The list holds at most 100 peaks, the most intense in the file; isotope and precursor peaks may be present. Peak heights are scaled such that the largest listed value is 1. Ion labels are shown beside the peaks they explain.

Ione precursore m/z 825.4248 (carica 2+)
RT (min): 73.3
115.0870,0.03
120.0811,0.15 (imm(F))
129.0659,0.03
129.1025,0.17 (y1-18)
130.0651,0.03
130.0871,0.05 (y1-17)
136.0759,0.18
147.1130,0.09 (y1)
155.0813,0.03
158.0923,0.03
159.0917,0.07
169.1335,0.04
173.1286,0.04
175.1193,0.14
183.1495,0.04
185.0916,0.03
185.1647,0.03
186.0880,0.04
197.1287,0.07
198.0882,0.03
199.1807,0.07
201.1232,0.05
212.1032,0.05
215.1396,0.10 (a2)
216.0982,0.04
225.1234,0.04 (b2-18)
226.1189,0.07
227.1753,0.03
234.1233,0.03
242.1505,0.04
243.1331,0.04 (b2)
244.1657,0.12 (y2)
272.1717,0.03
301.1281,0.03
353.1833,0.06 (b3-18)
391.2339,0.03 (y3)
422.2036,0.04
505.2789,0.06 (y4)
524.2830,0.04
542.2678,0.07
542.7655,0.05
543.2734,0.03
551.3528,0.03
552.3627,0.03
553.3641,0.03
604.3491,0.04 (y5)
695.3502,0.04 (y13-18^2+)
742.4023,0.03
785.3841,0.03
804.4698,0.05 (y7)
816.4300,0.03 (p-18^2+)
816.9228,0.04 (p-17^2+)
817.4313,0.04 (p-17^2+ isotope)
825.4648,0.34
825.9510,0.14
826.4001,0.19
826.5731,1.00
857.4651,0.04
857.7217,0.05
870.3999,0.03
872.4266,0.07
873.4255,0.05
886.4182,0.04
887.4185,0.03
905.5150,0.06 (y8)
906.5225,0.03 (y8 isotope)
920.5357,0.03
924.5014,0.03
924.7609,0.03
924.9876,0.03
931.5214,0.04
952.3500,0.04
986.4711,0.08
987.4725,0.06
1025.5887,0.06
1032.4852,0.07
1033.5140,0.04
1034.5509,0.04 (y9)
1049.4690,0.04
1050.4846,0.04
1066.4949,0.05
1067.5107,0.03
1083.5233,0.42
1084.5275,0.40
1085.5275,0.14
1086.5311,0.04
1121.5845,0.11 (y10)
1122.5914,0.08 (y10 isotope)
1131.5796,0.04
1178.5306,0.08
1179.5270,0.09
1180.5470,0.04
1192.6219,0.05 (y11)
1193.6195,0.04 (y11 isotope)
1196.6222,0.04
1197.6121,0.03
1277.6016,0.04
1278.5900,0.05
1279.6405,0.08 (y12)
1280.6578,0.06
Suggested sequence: ELQSASETSLVNFPK, probability 99%
PTMs: none; Theoretical neutral mass: 1648.8308 Da; Error: +2.6 ppm; From protein: Chromodomain-helicase-DNA-binding protein 9 (CHD9, Q3L8U1); Protein positions: 2388-2402; Protein's organism: Homo sapiens; Measured neutral mass: 1648.835 Da; Residues the ladder does not order: E1-L2, S9-L10

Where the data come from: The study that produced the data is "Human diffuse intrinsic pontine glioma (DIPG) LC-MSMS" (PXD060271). Biological source: Homo sapiens. Protease used: trypsin. The peptide ions were fragmented by HCD; the mass spectrometer was Q Exactive HF.